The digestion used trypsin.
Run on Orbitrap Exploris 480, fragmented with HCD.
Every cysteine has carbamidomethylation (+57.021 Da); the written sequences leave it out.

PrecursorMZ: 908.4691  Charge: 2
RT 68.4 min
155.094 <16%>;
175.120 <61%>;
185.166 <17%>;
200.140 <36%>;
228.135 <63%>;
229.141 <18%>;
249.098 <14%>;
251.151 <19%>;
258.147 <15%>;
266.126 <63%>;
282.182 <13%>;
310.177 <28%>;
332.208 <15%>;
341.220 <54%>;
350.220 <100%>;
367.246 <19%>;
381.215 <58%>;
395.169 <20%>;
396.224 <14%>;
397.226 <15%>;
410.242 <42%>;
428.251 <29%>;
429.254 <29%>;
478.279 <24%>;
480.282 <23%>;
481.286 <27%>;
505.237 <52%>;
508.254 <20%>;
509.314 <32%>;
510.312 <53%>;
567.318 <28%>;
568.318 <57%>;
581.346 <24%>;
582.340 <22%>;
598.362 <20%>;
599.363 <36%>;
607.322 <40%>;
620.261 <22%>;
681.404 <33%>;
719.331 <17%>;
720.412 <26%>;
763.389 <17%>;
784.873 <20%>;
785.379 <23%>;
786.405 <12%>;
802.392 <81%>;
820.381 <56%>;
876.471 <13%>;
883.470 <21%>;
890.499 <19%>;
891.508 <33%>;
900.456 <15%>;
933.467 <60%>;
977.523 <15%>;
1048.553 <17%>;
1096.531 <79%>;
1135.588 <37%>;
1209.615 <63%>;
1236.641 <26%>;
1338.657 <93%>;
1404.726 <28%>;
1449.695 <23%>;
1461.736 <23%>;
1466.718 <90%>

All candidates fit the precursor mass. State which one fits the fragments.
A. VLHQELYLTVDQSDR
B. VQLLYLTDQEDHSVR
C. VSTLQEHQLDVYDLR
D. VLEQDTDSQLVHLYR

A = VLHQELYLTVDQSDR. Counting the matched b and y ions gives 16 for A, 3 for B, 1 for C and 2 for D.

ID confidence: 99%
Assigned peaks:
175.120,y1
185.166,a2
251.151,internal-LH
266.126,internal-HQ
332.208,b3-H2O
350.220,b3
395.169,internal-HQE
478.279,b4
505.237,y4
508.254,internal-LHQE
607.322,b5
620.261,y5
719.331,y6
720.412,b6
802.392,y13^2
820.381,y7
883.470,b7
933.467,y8
1096.531,y9
1209.615,y10
1338.657,y11
1449.695,y12-NH3
1466.718,y12
Looks chimeric with: LDQGPATSATLTSEDALK/2 at m/z 909.46, with y7 763.389, y8 876.471, y9 977.523, y10 1048.553, y11 1135.588, y12 1236.641, y14 1404.726